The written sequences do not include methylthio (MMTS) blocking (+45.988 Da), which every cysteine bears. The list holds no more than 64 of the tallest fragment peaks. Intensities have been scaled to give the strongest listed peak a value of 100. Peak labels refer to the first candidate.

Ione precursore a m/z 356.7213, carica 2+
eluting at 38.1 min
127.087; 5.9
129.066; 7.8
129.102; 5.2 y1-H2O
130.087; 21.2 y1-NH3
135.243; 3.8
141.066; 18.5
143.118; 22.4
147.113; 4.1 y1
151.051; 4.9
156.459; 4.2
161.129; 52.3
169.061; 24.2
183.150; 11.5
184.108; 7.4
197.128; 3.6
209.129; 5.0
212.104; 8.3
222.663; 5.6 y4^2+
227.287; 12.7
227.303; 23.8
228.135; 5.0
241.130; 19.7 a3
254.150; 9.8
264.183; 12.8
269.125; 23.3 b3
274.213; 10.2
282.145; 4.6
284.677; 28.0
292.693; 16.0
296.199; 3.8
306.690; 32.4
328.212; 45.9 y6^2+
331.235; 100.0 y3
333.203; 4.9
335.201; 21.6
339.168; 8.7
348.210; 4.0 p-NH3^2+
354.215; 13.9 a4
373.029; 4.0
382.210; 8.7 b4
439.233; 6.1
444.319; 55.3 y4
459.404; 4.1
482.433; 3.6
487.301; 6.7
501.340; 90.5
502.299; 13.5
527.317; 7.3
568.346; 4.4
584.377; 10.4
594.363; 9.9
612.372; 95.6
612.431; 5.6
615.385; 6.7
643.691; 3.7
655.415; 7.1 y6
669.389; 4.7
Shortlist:
#1 GNPLALK (35%)
#2 GNPLAIK (5%)
#3 PGNLIAK (5%)
#4 another sequence or form (55%)
Neutral mass: 711.428 Da

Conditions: Taxonomy: Arabidopsis thaliana. Experimental condition: strain: Col-0; material: seedlings, 7-day-old; extract: streptavidin pull-down of biotinylated proteins, on-bead trypsin digest. Proteins were proteolysed with trypsin. Fragmentation: HCD; instrument: Orbitrap Exploris 480.